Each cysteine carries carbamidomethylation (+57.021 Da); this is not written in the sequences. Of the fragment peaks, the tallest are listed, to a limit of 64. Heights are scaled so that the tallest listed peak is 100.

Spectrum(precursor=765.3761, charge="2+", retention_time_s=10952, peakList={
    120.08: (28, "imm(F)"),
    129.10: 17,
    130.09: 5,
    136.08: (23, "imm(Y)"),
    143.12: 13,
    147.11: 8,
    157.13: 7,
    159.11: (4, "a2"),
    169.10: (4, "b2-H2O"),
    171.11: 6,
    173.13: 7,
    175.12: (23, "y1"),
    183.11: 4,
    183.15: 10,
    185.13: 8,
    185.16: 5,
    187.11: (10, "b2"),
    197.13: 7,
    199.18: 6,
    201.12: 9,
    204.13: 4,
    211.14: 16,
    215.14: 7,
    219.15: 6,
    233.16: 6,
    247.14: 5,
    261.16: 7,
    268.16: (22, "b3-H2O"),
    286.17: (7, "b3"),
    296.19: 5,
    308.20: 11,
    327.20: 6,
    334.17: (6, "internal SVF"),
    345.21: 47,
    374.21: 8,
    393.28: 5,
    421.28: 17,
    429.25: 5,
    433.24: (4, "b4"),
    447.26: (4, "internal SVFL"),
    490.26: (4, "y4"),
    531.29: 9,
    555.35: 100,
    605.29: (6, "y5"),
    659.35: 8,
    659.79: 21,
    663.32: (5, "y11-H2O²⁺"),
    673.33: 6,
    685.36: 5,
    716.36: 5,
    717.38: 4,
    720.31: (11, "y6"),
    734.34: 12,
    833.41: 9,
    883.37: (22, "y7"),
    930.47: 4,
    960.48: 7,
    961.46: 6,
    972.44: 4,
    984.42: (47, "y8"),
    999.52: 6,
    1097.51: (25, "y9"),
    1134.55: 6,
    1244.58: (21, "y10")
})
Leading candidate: VSVFLTYDDDLSR (almost certain)
Modifications: none; Calculated monoisotopic mass: 1528.7409 Da; Precursor mass error: -2.2 ppm; Bond coverage: 9 of 12; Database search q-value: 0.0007; Precursor neutral mass: 1528.738 Da; Stretches of unproven order: V1-S2, D10-S12

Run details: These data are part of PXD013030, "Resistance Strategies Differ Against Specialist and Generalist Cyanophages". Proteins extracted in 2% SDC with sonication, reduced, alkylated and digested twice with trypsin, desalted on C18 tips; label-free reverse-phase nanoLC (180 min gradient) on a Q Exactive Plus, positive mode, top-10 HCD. Sample conditions: organism: Synechococcus; treatment: cyanophage infection. Protease: trypsin. Fragmented using HCD.